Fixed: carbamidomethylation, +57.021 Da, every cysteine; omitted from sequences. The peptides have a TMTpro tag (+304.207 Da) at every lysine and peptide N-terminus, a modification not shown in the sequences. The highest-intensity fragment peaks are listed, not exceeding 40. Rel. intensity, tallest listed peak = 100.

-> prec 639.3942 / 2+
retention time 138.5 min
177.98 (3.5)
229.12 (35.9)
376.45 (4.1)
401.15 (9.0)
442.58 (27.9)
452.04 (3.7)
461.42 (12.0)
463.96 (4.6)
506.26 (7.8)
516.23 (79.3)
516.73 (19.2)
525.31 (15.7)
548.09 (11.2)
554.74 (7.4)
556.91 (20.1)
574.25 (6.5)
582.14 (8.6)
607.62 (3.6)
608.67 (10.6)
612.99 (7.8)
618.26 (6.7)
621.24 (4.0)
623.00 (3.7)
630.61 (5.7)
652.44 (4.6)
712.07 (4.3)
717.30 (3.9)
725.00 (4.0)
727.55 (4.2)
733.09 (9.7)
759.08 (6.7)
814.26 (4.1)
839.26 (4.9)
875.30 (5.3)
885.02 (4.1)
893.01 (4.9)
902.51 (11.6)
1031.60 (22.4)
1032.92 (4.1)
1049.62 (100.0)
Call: ALALGATFPL
Chance of being right: 55%
Next best: something else - 45%
Measured neutral mass: 1276.774 Da
Peak assignments: 1049.62: b8, 229.12: y2, 1031.60: b8-H2O, 461.42: a2, 902.51: y9 or b7, 548.09: y5

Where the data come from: Taxon: Mus musculus. Protein cleavage by trypsin. The measurements used Orbitrap Eclipse as the mass spectrometer and CID for fragmentation. Low-resolution MS/MS; allow 0.5 m/z on fragment masses.